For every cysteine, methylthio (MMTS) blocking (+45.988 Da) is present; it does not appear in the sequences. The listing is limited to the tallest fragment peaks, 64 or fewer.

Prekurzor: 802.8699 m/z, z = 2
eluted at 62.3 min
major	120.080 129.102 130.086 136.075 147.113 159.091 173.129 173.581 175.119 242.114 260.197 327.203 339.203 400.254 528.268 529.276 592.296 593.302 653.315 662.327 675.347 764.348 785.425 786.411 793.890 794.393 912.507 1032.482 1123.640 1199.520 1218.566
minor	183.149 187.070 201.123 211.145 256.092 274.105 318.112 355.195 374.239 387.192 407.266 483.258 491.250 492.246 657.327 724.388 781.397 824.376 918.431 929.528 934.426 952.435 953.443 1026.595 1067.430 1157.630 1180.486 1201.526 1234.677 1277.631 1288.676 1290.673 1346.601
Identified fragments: 147.113 y1, 260.197 y2, 407.266 y3, 653.315 y5, 918.431 y7, 1032.482 y8, 1218.566 y9, 187.070 b2, 274.105 b3, 387.192 b4, 824.376 b7, 952.435 b8, 129.102 y1-H2O, 130.086 y1-NH3, 764.348 y6-NH3, 1201.526 y9-NH3, 256.092 b3-H2O, 934.426 b8-H2O, 1180.486 b10-H2O, 120.080 imm(F), 159.091 imm(W), 953.443 b8 M+1
What it could be: {"EGSIWNHQPCFLK": "firm"}
Mods: only the fixed ones
Chemical formula: C72H105N19O19S2
Monoisotopic mass: 1603.7276 Da
Mass error: -1.4 ppm
Share of listed intensity explained: 32%
Bonds covered: 10 of 12
Source protein: Vesicular integral-membrane protein VIP36 (Lman2, Q9DBH5)
Position in protein: 100-112
Species: Mus musculus
Observed mass: 1603.725 Da
Stretches of unproven order: E1-G2, P9-C10
Another precursor seems to contribute: GEMMDLQHGSLFLK/2 at m/z 803.39, with 318.112 b3, 929.528 y8, 1157.630 y10, 1199.520 b11, 1288.676 y11

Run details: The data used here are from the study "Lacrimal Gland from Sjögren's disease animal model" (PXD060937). The origin of the sample is Mus musculus. Sample details: material: lacrimal gland; strain: BALB/c; health: healthy control; time: 38 weeks of age; extract: urea lysate, S-Trap tryptic digest. Digestion: trypsin. For these measurements the instrument was Orbitrap Fusion ETD and fragmentation was done by HCD.